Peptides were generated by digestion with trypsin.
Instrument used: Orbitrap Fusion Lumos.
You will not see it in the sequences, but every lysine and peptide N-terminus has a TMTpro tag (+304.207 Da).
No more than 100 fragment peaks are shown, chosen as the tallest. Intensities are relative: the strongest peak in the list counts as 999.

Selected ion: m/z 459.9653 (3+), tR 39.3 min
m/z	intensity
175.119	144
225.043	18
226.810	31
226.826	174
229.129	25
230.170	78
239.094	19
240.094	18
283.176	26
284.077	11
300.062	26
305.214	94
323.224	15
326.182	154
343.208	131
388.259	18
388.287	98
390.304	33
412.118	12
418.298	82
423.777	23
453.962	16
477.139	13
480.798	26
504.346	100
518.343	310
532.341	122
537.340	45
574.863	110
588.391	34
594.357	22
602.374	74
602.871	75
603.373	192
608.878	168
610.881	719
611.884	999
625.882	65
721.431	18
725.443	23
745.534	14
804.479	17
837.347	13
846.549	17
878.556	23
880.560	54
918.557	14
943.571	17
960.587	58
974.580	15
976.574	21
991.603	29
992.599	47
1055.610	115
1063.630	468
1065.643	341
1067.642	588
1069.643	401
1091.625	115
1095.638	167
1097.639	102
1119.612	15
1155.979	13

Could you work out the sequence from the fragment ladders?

Precursor: m/z 459.9653; charge: 3+; neutral mass: 1376.874 Da.

In the y series, reading runs from the C-terminus and begins at water plus a proton (19.018):
y1 175.119: +156.101 = R
y3 343.208: +168.089 = a gap that fits A + P (order open)
y5 846.549: +503.341 = a gap that fits A + K(+304.21) (order open)
y6 960.587: +114.038 = N
Subtracting the last y ion from MH+: 417.29 = L/I with the terminal +304.21

The b ladder begins at 1.007 (a proton) and is read from the N-terminus:
b1 418.298: +417.291 = L/I with the terminal +304.21
b2 532.341: +114.043 = N
b3 603.373: +71.032 = A

Given the precursor mass, the b ion at 603.373 and the y ion at 343.208 break bonds that are 432.31 apart: K(+304.21)

Putting the steps together: LNAK{168.089}R. This is not a full sequence. L is written for L/I.

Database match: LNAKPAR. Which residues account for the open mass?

The gap of 168.089 is PA, calculated 168.090.
Whole peptide: calculated 1376.875 Da, measured 1376.874.

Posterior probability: 99%
Annotation: y1 at 175.119 | y2-NH3 at 229.129 | intact tag at 305.214 | y3-NH3 at 326.182 | y3 at 343.208 | y4^2 at 388.259 | a1 at 390.304 | b1 at 418.298 | y5^2 at 423.777 | precursor-H2O^3 at 453.962 | y6^2 at 480.798 | a2 at 504.346 | b4^2 at 518.343 | b2 at 532.341 | b3 at 603.373 | y5 at 846.549 | y6-NH3 at 943.571 | y6 at 960.587